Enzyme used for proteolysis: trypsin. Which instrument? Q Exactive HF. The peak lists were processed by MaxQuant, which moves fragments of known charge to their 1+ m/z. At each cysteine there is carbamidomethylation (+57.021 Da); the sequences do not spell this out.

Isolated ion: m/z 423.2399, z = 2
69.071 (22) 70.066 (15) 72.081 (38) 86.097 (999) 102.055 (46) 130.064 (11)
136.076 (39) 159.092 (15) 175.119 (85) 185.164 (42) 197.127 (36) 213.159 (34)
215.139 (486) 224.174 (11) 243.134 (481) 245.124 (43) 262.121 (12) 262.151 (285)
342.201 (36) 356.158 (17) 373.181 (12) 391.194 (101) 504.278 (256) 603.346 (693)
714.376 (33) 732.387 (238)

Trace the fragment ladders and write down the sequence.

The neutral mass is 844.465 Da for the 2+ precursor at m/z 423.2399.

Stepping through the y ions from the C-terminus, beginning from water plus a proton (19.018):
y1 175.119: +156.101 = R
y2 262.151: +87.032 = S
y3 391.194: +129.043 = E
y4 504.278: +113.084 = L/I
y5 603.346: +99.068 = V
y6 732.387: +129.041 = E
Spacing between the final y ion and MH+: 113.09 = L/I

The b series goes from the N-terminus, and its starting value is a proton (1.007):
b2 243.134: +242.127 = tentatively E + L/I, or K + N, order unknown
b3 342.201: +99.067 = V

It matches IEVLESR, which is 844.465 Da by calculation. Caveat: nothing in these steps tells L from I.

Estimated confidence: very strong
Peak assignments:
m/z 86.097: imm L/I
m/z 603.346: y5
m/z 215.139: a2
m/z 243.134: b2
m/z 262.151: y2
m/z 504.278: y4
m/z 732.387: y6
m/z 391.194: y3
m/z 175.119: y1
m/z 102.055: imm E
m/z 245.124: y2-NH3
m/z 185.164: internal-VL-CO
m/z 72.081: imm V
m/z 342.201: b3
m/z 213.159: internal-VL
m/z 714.376: y6-H2O
m/z 373.181: y3-H2O